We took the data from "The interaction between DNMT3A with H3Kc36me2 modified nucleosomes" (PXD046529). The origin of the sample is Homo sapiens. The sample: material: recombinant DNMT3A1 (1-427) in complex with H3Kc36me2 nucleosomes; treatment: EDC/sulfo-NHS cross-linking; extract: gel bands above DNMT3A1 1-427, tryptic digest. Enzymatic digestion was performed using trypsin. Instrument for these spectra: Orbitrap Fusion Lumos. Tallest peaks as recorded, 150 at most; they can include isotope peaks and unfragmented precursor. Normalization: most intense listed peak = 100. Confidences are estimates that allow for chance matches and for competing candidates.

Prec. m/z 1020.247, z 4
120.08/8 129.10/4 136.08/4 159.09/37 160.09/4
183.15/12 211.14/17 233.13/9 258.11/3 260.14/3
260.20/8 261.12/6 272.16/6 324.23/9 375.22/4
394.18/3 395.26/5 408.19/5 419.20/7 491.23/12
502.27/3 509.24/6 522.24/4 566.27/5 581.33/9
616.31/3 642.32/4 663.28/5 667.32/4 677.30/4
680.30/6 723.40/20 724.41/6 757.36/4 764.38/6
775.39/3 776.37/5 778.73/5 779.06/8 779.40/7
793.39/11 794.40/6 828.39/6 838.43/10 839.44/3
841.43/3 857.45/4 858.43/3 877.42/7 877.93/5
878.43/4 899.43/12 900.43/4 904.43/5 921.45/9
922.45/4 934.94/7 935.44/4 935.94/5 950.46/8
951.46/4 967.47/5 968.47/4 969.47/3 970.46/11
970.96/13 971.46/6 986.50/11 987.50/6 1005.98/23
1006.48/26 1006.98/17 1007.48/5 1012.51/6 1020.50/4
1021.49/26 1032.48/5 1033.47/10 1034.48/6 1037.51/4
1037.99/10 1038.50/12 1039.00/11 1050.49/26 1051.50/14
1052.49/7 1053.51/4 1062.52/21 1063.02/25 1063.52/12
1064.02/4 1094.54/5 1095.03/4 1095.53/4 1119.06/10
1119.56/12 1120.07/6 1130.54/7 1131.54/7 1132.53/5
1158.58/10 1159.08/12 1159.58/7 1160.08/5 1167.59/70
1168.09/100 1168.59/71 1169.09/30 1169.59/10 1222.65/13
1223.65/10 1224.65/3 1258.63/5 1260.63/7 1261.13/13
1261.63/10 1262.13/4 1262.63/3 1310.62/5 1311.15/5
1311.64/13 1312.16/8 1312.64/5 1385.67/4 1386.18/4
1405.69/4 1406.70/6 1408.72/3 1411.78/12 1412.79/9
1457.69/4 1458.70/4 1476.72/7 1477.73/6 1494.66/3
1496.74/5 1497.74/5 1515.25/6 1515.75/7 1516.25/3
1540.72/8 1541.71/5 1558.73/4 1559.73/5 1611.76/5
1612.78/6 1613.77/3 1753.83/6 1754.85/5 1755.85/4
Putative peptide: SALM[+15.9949]FNLQEPYFTWPLIAADGGYAFKYEN[+0.9840]GKYDIK
Estimated confidence: very strong
Modified residues: oxidation on M4 and deamidation on N29; Calculated mass: 4076.9546 Da; Bonds covered: 25 of 34; Observed mass: 4076.959 Da
Peak identities: 260.20: y2, 375.22: y3, 723.40: y6, 838.43: y7, 967.47: y8, 1130.54: y9, 1258.63: y10, 1405.69: y11, 1753.83: y15, 877.42: y15(2+), 934.94: y16(2+), 970.46: y17(2+), 1005.98: y18(2+), 1062.52: y19(2+), 1119.06: y20(2+), 1167.59: y21(2+), 778.73: y21(3+), 1260.63: y22(2+), 1311.15: y23(2+), 272.16: b3, 419.20: b4, 566.27: b5, 680.30: b6, 793.39: b7, 921.45: b8, 1050.49: b9, 1310.62: b11, 1457.69: b12, 1558.73: b13, 129.10: y1-H2O, 1158.58: y21-H2O(2+), 502.27: b5-CH4SO, 616.31: b6-CH4SO, 663.28: b6-NH3, 775.39: b7-H2O, 776.37: b7-NH3, 857.45: b8-CH4SO, 904.43: b8-NH3, 986.50: b9-CH4SO, 1032.48: b9-H2O, 1033.47: b9-NH3, 1540.72: b13-H2O, 1611.76: b28-H2O(2+), 183.15: int(PL-CO), 211.14: int(PL), 233.13: int(PY-CO), 258.11: int(QE), 261.12: int(PY), 324.23: int(PLI), 395.26: int(PLIA), 408.19: int(PYF), 509.24: int(PYFT), 522.24: int(LM[+15.9949]FN), 581.33: int(PLIAAD), 120.08: Imm-F, 136.08: Imm-Y, 159.09: Imm-W, 160.09: Imm-W M+1, 724.41: y6 M+1, 779.06: y21(3+) M+1, 779.40: y21(3+) M+2, 794.40: b7 M+1, 839.44: y7 M+1, 877.93: y15(2+) M+1, 878.43: y15(2+) M+2, 922.45: b8 M+1, 935.44: y16(2+) M+1, 935.94: y16(2+) M+2, 968.47: y8 M+1, 970.96: y17(2+) M+1, 971.46: y17(2+) M+2, 987.50: b9-CH4SO M+1, 1006.48: y18(2+) M+1, 1006.98: y18(2+) M+2, 1007.48: y18(2+) M+3, 1034.48: b9-NH3 M+1, 1051.50: b9 M+1, 1052.49: b9 M+2, 1063.02: y19(2+) M+1, 1063.52: y19(2+) M+2, 1064.02: y19(2+) M+3, 1119.56: y20(2+) M+1, 1120.07: y20(2+) M+2, 1131.54: y9 M+1, 1132.53: y9 M+2, 1159.08: y21-H2O(2+) M+1, 1159.58: y21-H2O(2+) M+2, 1160.08: y21-H2O(2+) M+3, 1168.09: y21(2+) M+1, 1168.59: y21(2+) M+2, 1169.09: y21(2+) M+3, 1261.13: y22(2+) M+1, 1261.63: y22(2+) M+2, 1262.13: y22(2+) M+3, 1311.64: y23(2+) M+1, 1312.16: y23(2+) M+2, 1406.70: y11 M+1, 1458.70: b12 M+1, 1559.73: b13 M+1, 1754.85: y15 M+1, 1755.85: y15 M+2